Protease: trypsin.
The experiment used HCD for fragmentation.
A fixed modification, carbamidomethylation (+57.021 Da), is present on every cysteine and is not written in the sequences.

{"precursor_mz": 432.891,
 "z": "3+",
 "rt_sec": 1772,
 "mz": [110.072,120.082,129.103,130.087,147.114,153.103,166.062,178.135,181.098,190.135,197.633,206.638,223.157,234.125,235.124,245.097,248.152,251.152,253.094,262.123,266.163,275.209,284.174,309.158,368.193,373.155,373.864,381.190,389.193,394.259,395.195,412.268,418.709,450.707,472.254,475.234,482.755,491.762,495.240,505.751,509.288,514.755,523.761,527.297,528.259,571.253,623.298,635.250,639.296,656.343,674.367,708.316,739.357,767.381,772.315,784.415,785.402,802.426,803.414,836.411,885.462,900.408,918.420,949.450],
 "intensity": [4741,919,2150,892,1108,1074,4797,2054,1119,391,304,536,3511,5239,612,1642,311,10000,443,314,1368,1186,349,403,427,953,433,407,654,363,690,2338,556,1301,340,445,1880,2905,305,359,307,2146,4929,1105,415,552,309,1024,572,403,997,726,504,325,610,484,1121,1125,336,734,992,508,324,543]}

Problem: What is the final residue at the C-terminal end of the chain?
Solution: That is lysine (K).

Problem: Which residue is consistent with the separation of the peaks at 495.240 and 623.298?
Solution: The match is glutamine (Q): gap 128.058, residue mass 128.059.

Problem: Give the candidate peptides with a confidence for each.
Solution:
  LHPM[Oxidation]QFDHKK	99%

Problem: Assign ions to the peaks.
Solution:
110.072 → imm(H)
120.082 → imm(F)
129.103 → y1-H2O
130.087 → y1-NH3
147.114 → y1
206.638 → y3++
223.157 → a2
245.097 → internal PM[Oxidation]
251.152 → b2
253.094 → internal DH
266.163 → internal HK
275.209 → y2
373.155 → internal PM[Oxidation]Q
381.190 → internal DHK
394.259 → y3-H2O
395.195 → y9+++
412.268 → y3
475.234 → y7++
491.762 → y8-CH4SO++
495.240 → b4
509.288 → y4-H2O
514.755 → y8-H2O++
523.761 → y8++
527.297 → y4
528.259 → internal FDHK
623.298 → b5
635.250 → internal PM[Oxidation]QFD
674.367 → y5
772.315 → internal PM[Oxidation]QFDH
784.415 → y6-H2O
785.402 → y6-NH3
802.426 → y6
885.462 → y7-CH4SO